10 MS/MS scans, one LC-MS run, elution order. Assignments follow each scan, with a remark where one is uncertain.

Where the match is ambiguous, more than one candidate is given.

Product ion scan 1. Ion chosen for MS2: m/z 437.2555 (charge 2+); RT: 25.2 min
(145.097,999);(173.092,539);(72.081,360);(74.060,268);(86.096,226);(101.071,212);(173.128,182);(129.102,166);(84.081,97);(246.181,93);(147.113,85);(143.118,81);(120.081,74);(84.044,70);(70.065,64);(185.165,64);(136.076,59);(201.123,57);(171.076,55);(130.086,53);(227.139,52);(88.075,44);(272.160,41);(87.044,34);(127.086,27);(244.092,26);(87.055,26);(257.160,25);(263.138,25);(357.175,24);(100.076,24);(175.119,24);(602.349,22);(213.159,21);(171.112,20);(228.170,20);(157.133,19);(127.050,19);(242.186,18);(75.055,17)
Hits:
1. TAVLQDVK	fairly high
Labelled peaks: 72.081 is Imm-V, 74.060 is a1, 84.044 is Imm-Q-NH3, 84.081 is Imm-K-NH3, 86.096 is Imm-L/I, 101.071 is Imm-Q, 129.102 is y1-H2O, 130.086 is y1-NH3, 143.118 is AV-CO internal, 145.097 is a2, 147.113 is y1, 171.112 is AV internal, 173.092 is b2, 185.165 is VL-CO internal, 213.159 is VL internal, 228.170 is y2-H2O, 244.092 is QD internal, 246.181 is y2, 272.160 is b3, 357.175 is LQD internal, 602.349 is y5

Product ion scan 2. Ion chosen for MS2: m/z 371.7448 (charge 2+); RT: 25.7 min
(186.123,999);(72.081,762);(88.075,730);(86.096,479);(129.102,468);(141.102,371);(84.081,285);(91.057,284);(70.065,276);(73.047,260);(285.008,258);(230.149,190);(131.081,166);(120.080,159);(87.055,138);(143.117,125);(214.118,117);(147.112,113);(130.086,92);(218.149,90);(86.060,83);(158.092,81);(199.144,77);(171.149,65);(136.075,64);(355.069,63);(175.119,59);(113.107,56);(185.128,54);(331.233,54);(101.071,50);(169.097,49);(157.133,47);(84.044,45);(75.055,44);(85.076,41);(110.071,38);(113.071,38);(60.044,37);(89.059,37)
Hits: unknown

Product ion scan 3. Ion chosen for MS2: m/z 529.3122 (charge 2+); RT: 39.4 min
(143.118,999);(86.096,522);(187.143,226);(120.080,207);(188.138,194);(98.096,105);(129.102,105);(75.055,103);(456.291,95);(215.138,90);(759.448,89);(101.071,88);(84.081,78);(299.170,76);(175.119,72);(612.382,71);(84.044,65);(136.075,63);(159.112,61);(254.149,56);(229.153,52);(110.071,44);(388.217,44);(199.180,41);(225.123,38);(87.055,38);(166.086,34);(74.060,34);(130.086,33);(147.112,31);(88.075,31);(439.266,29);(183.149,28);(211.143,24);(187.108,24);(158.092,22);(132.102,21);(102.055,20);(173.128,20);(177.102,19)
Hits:
1. [+57.0215]-IQFGVPLAR	low
Labelled peaks: 84.044 is Imm-Q-NH3, 86.096 is Imm-L/I, 101.071 is Imm-Q, 120.080 is Imm-F, 143.118 is a1, 158.092 is y1-NH3, 175.119 is y1, 183.149 is PL-CO internal, 211.143 is PL internal, 254.149 is GVP internal, 299.170 is b2, 439.266 is y4-NH3, 456.291 is y4, 612.382 is y6, 759.448 is y7

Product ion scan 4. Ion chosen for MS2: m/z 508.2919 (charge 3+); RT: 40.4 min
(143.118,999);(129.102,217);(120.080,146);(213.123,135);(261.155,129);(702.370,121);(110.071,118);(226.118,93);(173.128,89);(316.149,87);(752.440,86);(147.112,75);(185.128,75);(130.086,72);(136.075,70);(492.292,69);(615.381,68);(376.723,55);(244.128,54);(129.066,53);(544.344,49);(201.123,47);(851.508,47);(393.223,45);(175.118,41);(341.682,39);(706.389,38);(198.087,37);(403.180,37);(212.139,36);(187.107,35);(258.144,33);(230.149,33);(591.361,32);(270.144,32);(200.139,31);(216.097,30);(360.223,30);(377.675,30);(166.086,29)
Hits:
1. [+57.0215]-LSSLDVVHAALVNK	low
2. LSSLD[+57.0215]VVHAALVNK	very low
The peaks do not settle the modification site.
Labelled peaks (first sequence): 110.071 is Imm-H, 129.102 is y1-H2O, 130.086 is y1-NH3, 143.118 is a1, 147.112 is y1, 173.128 is SL-CO internal, 185.128 is AL internal, 201.123 is SL internal, 230.149 is a2, 244.128 is y2-NH3, 258.144 is b2, 261.155 is y2, 316.149 is SLD internal, 360.223 is y3, 376.723 is y7++, 393.223 is HAAL internal, 403.180 is SSLD internal, 544.344 is y5, 615.381 is y6, 752.440 is y7, 851.508 is y8

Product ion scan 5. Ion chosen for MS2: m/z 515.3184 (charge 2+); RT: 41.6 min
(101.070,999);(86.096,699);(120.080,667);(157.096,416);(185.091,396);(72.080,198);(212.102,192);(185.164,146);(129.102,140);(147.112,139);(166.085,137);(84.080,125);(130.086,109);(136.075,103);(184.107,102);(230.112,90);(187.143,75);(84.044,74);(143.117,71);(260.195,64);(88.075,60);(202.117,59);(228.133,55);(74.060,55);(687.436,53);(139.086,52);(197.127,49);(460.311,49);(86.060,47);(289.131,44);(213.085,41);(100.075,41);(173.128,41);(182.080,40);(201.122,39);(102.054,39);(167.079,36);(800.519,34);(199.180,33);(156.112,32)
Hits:
1. [+57.0215]-ATLNLSLLK	medium
Labelled peaks: 74.060 is Imm-T, 84.080 is Imm-K-NH3, 86.096 is Imm-L/I, 101.070 is a1, 129.102 is y1-H2O, 130.086 is y1-NH3, 147.112 is y1, 173.128 is LS-CO internal, 201.122 is LS internal, 202.117 is a2, 212.102 is b2-H2O, 228.133 is LN internal, 230.112 is b2, 260.195 is y2, 460.311 is y4, 687.436 is y6, 800.519 is y7

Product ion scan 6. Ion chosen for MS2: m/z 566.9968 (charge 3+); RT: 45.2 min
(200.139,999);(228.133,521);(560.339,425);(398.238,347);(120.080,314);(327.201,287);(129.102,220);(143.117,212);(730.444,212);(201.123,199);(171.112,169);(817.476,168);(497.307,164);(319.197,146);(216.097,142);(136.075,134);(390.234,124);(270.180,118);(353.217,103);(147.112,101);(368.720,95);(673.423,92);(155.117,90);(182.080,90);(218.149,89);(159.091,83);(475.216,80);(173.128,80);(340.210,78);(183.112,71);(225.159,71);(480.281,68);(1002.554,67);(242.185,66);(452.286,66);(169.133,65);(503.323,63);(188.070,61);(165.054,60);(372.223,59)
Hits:
1. [+57.0215]-GLVAVVTGGASGLGLATAK	medium
Labelled peaks: 129.102 is y1-H2O, 143.117 is VA-CO internal, 147.112 is y1, 171.112 is VA internal, 200.139 is a2, 201.123 is y2-NH3, 216.097 is TGG internal, 218.149 is y2, 228.133 is b2, 270.180 is VAV internal, 319.197 is y3, 327.201 is b3, 372.223 is y4-H2O, 390.234 is y4, 398.238 is b4, 497.307 is b5, 560.339 is y6, 673.423 is y7, 730.444 is y8, 817.476 is y9, 1002.554 is y12

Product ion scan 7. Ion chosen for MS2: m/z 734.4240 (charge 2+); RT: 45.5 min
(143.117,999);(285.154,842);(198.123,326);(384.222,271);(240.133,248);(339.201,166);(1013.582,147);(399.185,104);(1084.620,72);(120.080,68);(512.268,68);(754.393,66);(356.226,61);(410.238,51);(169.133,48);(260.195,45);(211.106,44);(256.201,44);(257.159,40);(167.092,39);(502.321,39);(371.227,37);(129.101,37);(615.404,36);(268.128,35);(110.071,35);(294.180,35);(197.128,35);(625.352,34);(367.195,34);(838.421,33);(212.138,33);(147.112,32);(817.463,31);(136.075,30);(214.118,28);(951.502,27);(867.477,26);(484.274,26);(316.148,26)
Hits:
1. [+57.0215]-LNVAPVSDIIEIK	medium
Labelled peaks: 129.101 is y1-H2O, 143.117 is a1, 147.112 is y1, 169.133 is PV-CO internal, 197.128 is PV internal, 214.118 is NV internal, 257.159 is a2, 260.195 is y2, 268.128 is b2-NH3, 285.154 is b2, 316.148 is SDI internal, 356.226 is a3, 367.195 is b3-NH3, 371.227 is y3-H2O, 384.222 is b3, 399.185 is PVSD internal, 502.321 is y4, 512.268 is PVSDI internal, 615.404 is y5, 625.352 is PVSDII internal, 817.463 is y7, 1013.582 is y9, 1084.620 is y10

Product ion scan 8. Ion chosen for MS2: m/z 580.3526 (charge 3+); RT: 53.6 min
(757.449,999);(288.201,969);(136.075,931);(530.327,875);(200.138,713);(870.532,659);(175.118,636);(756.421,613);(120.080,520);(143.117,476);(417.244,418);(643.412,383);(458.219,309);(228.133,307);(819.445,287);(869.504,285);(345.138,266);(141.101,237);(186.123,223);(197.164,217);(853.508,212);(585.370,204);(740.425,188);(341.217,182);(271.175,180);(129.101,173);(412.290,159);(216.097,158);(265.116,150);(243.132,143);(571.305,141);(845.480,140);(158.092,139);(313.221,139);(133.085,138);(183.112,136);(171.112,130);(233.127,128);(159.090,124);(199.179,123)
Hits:
1. [+57.0215]-KIISQEILNLIELR	fairly high
Labelled peaks: 141.101 is b2-H2O++, 158.092 is y1-NH3, 175.118 is y1, 186.123 is b1, 200.138 is LN-CO internal, 216.097 is SQ internal, 228.133 is LN internal, 243.132 is EI internal, 271.175 is y2-NH3, 288.201 is y2, 341.217 is ILN internal, 345.138 is SQE internal, 412.290 is b3, 417.244 is y3, 458.219 is ISQE internal, 530.327 is y4, 643.412 is y5, 740.425 is y6-NH3, 756.421 is b6, 757.449 is y6, 853.508 is y7-NH3, 869.504 is b7, 870.532 is y7

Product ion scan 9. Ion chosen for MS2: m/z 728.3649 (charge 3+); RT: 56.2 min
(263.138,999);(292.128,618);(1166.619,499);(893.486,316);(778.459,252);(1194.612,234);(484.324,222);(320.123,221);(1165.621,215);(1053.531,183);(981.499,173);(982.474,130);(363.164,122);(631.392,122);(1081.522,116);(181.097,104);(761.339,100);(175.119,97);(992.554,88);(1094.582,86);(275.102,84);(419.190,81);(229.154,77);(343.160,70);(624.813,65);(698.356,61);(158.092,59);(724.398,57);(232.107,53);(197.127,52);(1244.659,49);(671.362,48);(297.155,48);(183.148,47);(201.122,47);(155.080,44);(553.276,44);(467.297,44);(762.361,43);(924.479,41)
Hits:
1. [+57.0215]-DFVENVTSGNAVDFFPVLR	medium
Labelled peaks: 158.092 is y1-NH3, 175.119 is y1, 292.128 is a2, 320.123 is b2, 343.160 is VEN internal, 419.190 is b3, 467.297 is y4-NH3, 484.324 is y4, 631.392 is y5, 761.339 is b6, 778.459 is y6, 893.486 is y7, 992.554 is y8

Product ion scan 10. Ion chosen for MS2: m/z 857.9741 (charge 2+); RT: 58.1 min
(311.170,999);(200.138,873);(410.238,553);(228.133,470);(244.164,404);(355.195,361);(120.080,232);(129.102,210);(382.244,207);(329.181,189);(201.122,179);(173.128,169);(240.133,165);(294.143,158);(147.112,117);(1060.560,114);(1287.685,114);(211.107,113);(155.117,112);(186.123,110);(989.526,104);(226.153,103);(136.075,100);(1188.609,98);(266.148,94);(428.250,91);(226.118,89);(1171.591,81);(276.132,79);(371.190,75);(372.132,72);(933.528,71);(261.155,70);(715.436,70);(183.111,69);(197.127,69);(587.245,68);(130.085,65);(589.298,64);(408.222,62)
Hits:
1. [+57.0215]-GLTVVQAFQELVEPK	medium
Labelled peaks: 120.080 is Imm-F, 129.102 is y1-H2O, 130.085 is y1-NH3, 147.112 is y1, 173.128 is TV-CO internal, 183.111 is TV-H2O internal, 200.138 is a2, 201.122 is TV internal, 226.153 is y2-H2O, 228.133 is b2, 244.164 is y2, 276.132 is FQ internal, 311.170 is b3-H2O, 329.181 is b3, 355.195 is y3-H2O, 371.190 is QEL internal, 410.238 is b4-H2O, 428.250 is b4, 989.526 is y8, 1060.560 is y9, 1171.591 is y10-NH3, 1188.609 is y10, 1287.685 is y11

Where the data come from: Sample details: genotype: wild type. enzyme=trypsin. Peptides were fragmented with HCD.